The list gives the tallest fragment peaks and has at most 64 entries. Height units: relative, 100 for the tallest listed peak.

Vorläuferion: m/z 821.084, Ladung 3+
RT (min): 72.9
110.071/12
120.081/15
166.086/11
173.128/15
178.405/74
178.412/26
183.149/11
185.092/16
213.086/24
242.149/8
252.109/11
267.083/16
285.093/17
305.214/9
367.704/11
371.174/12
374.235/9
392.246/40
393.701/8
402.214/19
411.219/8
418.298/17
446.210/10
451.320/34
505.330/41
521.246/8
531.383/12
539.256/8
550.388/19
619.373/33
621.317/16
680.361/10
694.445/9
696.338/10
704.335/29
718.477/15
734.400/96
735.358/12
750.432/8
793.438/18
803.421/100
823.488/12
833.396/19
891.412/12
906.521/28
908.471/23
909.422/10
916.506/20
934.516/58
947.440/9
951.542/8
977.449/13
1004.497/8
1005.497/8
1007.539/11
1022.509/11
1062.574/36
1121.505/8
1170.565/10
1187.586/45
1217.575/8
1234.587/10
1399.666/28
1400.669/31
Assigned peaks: {"110.071": "H immonium", "120.081": "F immonium", "166.086": "y1", "185.092": "int(PD-28)", "213.086": "int(PD)", "242.149": "int(IQ)", "252.109": "int(HN)", "305.214": "cleaved tag", "371.174": "int(PLC(cam))", "392.246": "b1", "505.330": "b2", "619.373": "b3", "621.317": "int(PLC(cam)LH)", "696.338": "int(PDPLC(cam)L)", "704.335": "y6", "734.400": "b4", "735.358": "int(PLC(cam)LHN)", "803.421": "b5-18", "906.521": "a6", "916.506": "b6-18", "934.516": "b6", "977.449": "y8", "1062.574": "b7", "1170.565": "y10-17", "1187.586": "y10", "1399.666": "y12", "1400.669": "y12 13C"}
Best candidate: (tmtpro)-SLNDSIQPDPLC(cam)LHNSSLF, probability 99%
PTMs: a TMTpro tag on the N-terminus and carbamidomethylation on C12
Monoisotopic mass: 2460.2280 Da
Explained intensity: 59%
Bonds covered: 10 of 18
Species: Homo sapiens
Observed mass: 2460.230 Da
Order not fixed by the main ion series: S5-I6, P8-D9, P10-L11, C12-L13, H14-L18

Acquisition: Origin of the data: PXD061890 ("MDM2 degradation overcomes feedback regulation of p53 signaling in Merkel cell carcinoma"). The sample originates from Homo sapiens. Cleavage enzyme: trypsin. For these measurements the instrument was Orbitrap Fusion Lumos and fragmentation was done by HCD.